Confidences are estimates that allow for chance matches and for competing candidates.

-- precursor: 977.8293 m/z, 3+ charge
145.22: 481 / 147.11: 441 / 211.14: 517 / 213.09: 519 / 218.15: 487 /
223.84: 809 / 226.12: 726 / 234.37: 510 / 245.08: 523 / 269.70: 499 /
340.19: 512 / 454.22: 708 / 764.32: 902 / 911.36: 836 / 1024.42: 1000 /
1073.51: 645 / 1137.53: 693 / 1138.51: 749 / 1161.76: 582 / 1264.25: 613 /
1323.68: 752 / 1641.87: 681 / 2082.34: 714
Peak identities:
y1 +K: 147.11
y2 +A: 218.15
y6: 764.32
y7 +M(ox): 911.36
y8 +L: 1024.42
y9 +L: 1137.53
b12: 1323.68
b2-H2O: 226.12
b4-NH3: 454.22
LP internal: 211.14
PLE internal: 340.19
First choice: DKNIGIDEDILPLENLLLM(ox)C(cam)EQEAK selected as M+2 (prob. 0.85)
Modified residues: oxidation on M19 and carbamidomethylation on C20
Chemical formula: C125H209N31O45S2
Calculated mass: 2928.4460 Da
Cleavages seen: 7 of 24
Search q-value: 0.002
Species: Dictyostelium discoideum
Observed mass: 2930.466 Da (M+2 peak)
Order taken from the database: D1-P12, L13-L16, C20-E23

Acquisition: Species listed for the study: Dictyostelium discoideum and Salmonella enterica subsp. enterica serovar Typhimurium str. 14028S. Recorded for this sample: fraction: gel slice 3. Proteolytic enzyme: trypsin. Instrument: Q Exactive (fragmentation by HCD).